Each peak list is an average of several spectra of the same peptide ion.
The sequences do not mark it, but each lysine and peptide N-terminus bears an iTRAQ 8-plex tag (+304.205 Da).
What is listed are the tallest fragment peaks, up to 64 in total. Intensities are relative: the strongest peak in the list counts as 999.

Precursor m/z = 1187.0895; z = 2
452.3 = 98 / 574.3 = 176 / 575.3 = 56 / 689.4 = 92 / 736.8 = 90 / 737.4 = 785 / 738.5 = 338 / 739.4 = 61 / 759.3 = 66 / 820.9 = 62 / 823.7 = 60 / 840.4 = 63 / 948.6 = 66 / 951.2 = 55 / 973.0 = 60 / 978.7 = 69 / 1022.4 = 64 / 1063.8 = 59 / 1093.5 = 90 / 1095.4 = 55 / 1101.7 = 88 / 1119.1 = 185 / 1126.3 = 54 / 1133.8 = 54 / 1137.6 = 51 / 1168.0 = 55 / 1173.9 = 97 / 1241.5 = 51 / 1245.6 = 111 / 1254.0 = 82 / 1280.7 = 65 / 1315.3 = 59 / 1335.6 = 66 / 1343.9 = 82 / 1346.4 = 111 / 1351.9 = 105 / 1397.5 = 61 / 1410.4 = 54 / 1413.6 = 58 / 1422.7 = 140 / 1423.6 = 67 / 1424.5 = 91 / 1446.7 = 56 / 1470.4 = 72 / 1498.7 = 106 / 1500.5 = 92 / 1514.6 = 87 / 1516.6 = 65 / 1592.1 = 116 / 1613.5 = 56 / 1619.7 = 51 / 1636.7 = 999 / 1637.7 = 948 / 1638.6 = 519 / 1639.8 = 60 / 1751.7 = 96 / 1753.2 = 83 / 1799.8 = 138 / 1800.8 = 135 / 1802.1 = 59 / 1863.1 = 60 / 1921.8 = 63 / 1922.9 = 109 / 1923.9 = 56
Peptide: FGIDPNNAFAFWDWVGGR
Estimated confidence: 99%
Also possible: none found
Share of listed intensity explained: 55%; Cleavages seen: 10 of 17; Organism: Arabidopsis thaliana; Residues whose order the peaks leave open: G2-I3, P5-N6, N7-A8, W14-R18
Fragment annotation:
452.3 = 98 (b1) / 574.3 = 176 (y5) / 575.3 = 56 (y5 13C) / 689.4 = 92 (y6) / 736.8 = 90 (?) / 737.4 = 785 (b4) / 738.5 = 338 (b4 13C) / 739.4 = 61 (?) / 759.3 = 66 (?) / 820.9 = 62 (?) / 823.7 = 60 (?) / 840.4 = 63 (?) / 948.6 = 66 (b6) / 951.2 = 55 (?) / 973.0 = 60 (?) / 978.7 = 69 (?) / 1022.4 = 64 (y8) / 1063.8 = 59 (?) / 1093.5 = 90 (y9) / 1095.4 = 55 (?) / 1101.7 = 88 (?) / 1119.1 = 185 (?) / 1126.3 = 54 (?) / 1133.8 = 54 (b8) / 1137.6 = 51 (?) / 1168.0 = 55 (?) / 1173.9 = 97 (?) / 1241.5 = 51 (?) / 1245.6 = 111 (?) / 1254.0 = 82 (?) / 1280.7 = 65 (b9) / 1315.3 = 59 (?) / 1335.6 = 66 (?) / 1343.9 = 82 (?) / 1346.4 = 111 (?) / 1351.9 = 105 (b10) / 1397.5 = 61 (?) / 1410.4 = 54 (?) / 1413.6 = 58 (?) / 1422.7 = 140 (?) / 1423.6 = 67 (?) / 1424.5 = 91 (?) / 1446.7 = 56 (?) / 1470.4 = 72 (?) / 1498.7 = 106 (b11) / 1500.5 = 92 (?) / 1514.6 = 87 (?) / 1516.6 = 65 (?) / 1592.1 = 116 (?) / 1613.5 = 56 (?) / 1619.7 = 51 (y14-NH3) / 1636.7 = 999 (y14) / 1637.7 = 948 (y14 13C) / 1638.6 = 519 (?) / 1639.8 = 60 (?) / 1751.7 = 96 (y15) / 1753.2 = 83 (?) / 1799.8 = 138 (b13) / 1800.8 = 135 (b13 13C) / 1802.1 = 59 (?) / 1863.1 = 60 (?) / 1921.8 = 63 (y17) / 1922.9 = 109 (?) / 1923.9 = 56 (?)

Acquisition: Derived from Arabidopsis thaliana. Method used for fragmentation: CID. MS2 resolution: low (0.5 m/z tolerance).